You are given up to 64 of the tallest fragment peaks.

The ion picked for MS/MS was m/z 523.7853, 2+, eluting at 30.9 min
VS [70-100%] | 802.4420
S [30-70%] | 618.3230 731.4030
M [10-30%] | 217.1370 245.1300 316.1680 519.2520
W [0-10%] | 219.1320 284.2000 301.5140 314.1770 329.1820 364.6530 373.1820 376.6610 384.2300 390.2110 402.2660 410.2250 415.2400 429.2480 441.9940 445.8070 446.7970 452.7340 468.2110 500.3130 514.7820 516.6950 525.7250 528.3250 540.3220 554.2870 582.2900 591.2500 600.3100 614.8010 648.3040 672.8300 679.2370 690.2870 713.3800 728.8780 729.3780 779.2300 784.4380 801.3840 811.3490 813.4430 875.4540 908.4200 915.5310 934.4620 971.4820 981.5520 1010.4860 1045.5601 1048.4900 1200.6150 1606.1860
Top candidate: MIALVEGASR
Match probability: 99%
Close rivals: none close
Modifications: none; Chemical formula: C44H79N13O14S; Calculated monoisotopic mass: 1045.5590 Da; Mass error: -2.8 ppm; Explained intensity: 80%; Cleavages seen: 6 of 9; From protein: Potassium-transporting ATPase ATP-binding subunit (kdpB, A0A1M5U5V9); Taxon: Flavobacterium johnsoniae; Observed mass: 1045.556 Da; Residues the ladder does not order: G7-R10
Fragment annotation: 217.1370 [a2] | 245.1300 [b2] | 316.1680 [b3] | 373.1820 [y4-NH3] | 390.2110 [y4] | 429.2480 [b4] | 514.7820 [parent-H2O^2+] | 519.2520 [y5] | 528.3250 [b5] | 600.3100 [y6-H2O] | 618.3230 [y6] | 713.3800 [y7-H2O] | 731.4030 [y7] | 784.4380 [y8-H2O] | 802.4420 [y8] | 915.5310 [y9]

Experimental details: The sample comes from Flavobacterium johnsoniae. The digestion used trypsin. Spectra were acquired on timsTOF Pro.